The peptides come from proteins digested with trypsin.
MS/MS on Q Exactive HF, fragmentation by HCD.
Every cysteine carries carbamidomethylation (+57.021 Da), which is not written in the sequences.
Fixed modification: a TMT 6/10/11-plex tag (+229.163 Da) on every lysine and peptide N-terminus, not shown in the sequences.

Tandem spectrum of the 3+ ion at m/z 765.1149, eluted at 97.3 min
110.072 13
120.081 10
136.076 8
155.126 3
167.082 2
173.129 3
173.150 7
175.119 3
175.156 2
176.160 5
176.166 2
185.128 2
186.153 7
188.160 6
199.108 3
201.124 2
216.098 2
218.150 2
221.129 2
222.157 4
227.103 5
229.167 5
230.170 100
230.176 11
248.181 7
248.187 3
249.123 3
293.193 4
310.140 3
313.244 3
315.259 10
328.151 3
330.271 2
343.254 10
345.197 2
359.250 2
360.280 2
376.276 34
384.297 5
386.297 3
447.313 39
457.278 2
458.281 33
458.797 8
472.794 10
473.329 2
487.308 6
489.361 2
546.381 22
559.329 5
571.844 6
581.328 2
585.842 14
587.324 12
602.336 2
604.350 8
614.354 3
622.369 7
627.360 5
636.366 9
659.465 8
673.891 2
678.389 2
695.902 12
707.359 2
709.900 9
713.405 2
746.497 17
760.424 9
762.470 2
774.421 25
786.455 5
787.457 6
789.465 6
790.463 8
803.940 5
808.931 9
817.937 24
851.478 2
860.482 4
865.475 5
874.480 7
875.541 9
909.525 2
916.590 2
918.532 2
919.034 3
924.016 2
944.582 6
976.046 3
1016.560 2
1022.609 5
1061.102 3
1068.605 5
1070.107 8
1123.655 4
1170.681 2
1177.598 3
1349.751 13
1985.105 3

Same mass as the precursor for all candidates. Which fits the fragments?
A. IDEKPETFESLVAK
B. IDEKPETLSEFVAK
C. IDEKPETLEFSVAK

Answer: A
b and y ions matched to peaks: 24 for A, 19 for B and 19 for C.

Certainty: very high, 99%
Assignments:
120.081 → Imm-F
173.129 → SL-CO internal
199.108 → PE-CO internal
201.124 → SL internal
221.129 → TF-CO internal
227.103 → PE internal
230.170 → cleaved tag
249.123 → TF internal
310.140 → PET-H2O internal
315.259 → a1
328.151 → PET internal
343.254 → b1
359.250 → y1-NH3
376.276 → y1
447.313 → y2
458.281 → b2
472.794 → b4++
487.308 → EK internal
546.381 → y3
559.329 → a3
585.842 → b6++
587.324 → b3
602.336 → DEK internal
627.360 → b7-H2O++
636.366 → b7++
659.465 → y4
709.900 → b8++
713.405 → EKPE internal
746.497 → y5
774.421 → b9++
808.931 → b10-H2O++
817.937 → b10++
865.475 → b11-H2O++
874.480 → b11++
875.541 → y6
909.525 → y12-H2O++
916.590 → a4
918.532 → y12++
919.034 → y12++ isotope
924.016 → b12++
944.582 → b4
976.046 → y13++
1022.609 → y7
1123.655 → y8
1170.681 → b6
1349.751 → y10